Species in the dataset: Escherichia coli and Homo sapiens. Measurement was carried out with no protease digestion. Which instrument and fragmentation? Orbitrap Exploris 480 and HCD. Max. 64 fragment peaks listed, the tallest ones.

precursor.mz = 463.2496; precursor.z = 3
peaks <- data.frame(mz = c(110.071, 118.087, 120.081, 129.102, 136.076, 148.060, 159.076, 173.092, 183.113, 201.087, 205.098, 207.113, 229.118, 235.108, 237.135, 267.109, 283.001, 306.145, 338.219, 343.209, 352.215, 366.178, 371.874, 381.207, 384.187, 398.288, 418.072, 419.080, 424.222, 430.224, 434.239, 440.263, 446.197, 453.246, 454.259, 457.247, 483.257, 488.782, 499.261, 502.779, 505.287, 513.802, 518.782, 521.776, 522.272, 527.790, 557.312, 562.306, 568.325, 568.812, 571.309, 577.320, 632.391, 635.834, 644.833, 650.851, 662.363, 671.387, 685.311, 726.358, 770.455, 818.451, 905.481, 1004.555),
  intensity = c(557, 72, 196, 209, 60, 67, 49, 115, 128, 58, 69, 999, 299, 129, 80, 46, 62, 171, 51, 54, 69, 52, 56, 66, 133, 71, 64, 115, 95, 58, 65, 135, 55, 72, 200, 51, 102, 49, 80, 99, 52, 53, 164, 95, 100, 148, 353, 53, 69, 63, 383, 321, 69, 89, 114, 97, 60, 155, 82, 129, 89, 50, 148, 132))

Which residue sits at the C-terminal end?
It is valine (V).

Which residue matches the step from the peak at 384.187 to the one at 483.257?
The residue mass of valine (V) is 99.068, which matches the gap of 99.070.

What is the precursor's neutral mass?
Subtract 1.00728 from the m/z and multiply the result by 3: 1386.727 Da.

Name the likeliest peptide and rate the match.
SFIRKASDVHEV
Confidence: 99%
Also possible: none

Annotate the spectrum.
m/z 118.087: y1
m/z 384.187: y3
m/z 483.257: y4
m/z 685.311: y6
m/z 577.320: y10(2+)
m/z 650.851: y11(2+)
m/z 434.239: y11(3+)
m/z 235.108: b2
m/z 632.391: b5
m/z 352.215: b6(2+)
m/z 905.481: b8
m/z 453.246: b8(2+)
m/z 1004.555: b9
m/z 502.779: b9(2+)
m/z 571.309: b10(2+)
m/z 635.834: b11(2+)
m/z 229.118: y2-H2O
m/z 366.178: y3-H2O
m/z 568.812: y10-NH3(2+)
m/z 343.209: b6-H2O(2+)
m/z 562.306: b10-H2O(2+)
m/z 207.113: a2
m/z 457.247: prec-H2O(3+)
m/z 159.076: AS internal
m/z 237.135: VH internal
m/z 267.109: HE internal
m/z 398.288: IRK internal
m/z 110.071: imm. H
m/z 120.081: imm. F